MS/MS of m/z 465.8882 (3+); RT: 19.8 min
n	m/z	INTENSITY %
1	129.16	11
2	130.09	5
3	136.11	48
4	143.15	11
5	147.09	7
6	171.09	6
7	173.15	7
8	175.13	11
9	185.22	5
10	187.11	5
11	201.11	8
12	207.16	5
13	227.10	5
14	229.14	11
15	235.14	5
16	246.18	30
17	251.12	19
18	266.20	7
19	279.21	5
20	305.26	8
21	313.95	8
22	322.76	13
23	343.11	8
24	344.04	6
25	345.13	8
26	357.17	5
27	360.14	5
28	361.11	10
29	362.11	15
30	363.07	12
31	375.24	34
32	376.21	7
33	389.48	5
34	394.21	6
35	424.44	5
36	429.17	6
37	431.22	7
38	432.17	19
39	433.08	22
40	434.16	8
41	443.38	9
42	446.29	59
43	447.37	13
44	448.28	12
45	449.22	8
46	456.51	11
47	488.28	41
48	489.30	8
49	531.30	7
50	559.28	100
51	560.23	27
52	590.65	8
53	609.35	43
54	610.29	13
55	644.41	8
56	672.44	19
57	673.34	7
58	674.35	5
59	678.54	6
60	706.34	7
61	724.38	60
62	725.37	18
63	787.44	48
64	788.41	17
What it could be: {"SREDAIDYAEAR": 0.99}
Theoretical neutral mass: 1394.6426 Da; Mass error: +0.1 ppm; Matched intensity: 66%; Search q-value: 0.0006; Protein match: Argininosuccinate synthase (argG, B8I1A1); Location: 152-163; Taxon: Ruminiclostridium cellulolyticum; Neutral mass: 1394.643 Da; Stretches of unproven order: S1-E3
Labelled peaks: y1 175.13; y2 246.18; y3 375.24; y4 446.29; y5 609.35; y5^2 305.26; y6 724.38; b3^2 187.11; b4 488.28; b5 559.28; b6 672.44; b7 787.44; b7^2 394.21; y2-NH3 229.14; y6-H2O 706.34; a5 531.30; immonium Y 136.11; y3 M+1 376.21; y4 M+1 447.37; b4 M+1 489.30; b5 M+1 560.23; y5 M+1 610.29; b6 M+1 673.34; y6 M+1 725.37; b7 M+1 788.41

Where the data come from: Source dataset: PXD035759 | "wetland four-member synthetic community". Sample conditions: organism: Ruminiclostridium cellulolyticum + Desulfovibrio vulgaris + Methanospirillum hungatei + Methanosaeta concilii; strain: H10 + Hildenborough + JF-1 + GP6; material: cells (quad-culture cell pellet); medium: modified VM medium with 10 g/L cellulose. Digested with trypsin. The mass spectrometer used was LTQ Orbitrap Elite, with HCD as the fragmentation method. The fragment scans are low resolution (about ±0.5 m/z).